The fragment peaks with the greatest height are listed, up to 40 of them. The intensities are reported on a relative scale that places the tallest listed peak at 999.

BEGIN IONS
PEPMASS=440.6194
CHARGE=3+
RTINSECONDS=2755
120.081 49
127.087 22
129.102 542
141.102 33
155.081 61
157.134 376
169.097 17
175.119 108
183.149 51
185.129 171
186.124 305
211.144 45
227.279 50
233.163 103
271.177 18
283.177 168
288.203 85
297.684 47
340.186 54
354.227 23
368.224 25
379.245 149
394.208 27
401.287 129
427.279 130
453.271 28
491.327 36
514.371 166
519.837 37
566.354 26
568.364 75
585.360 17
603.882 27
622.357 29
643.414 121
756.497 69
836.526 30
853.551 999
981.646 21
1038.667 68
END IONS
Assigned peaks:
  127.087 int. PG-CO
  141.102 int. AP-CO
  155.081 int. PG
  157.134 a2
  169.097 int. AP
  175.119 y1
  183.149 int. PL-CO
  185.129 b2
  186.124 int. GK
  211.144 int. PL
  271.177 y2-NH3
  283.177 int. PGK
  288.203 y2
  340.186 int. PLE
  379.245 y10+++
  401.287 y3
  427.279 y7++
  453.271 int. PLEL
  491.327 y8++
  514.371 y4
  519.837 y9++
  566.354 int. PLELL
  568.364 y10++
  603.882 y11++
  622.357 int. PGKPLE
  643.414 y5
  756.497 y6
  836.526 y7-NH3
  853.551 y7
  981.646 y8
  1038.667 y9
Candidate sequences:
- IAPGKPLELLLR (99%)
Chemical formula: C62H110N16O15
Calculated mass: 1318.8337 Da
Intensity explained: 81%
Bonds covered: 11 of 11
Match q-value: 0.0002
Precursor neutral mass: 1318.836 Da
Cleavage: one end was not made by the enzyme
Residues whose order the peaks leave open: none

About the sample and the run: The proteins were cleaved with trypsin. How were the ions fragmented? By HCD.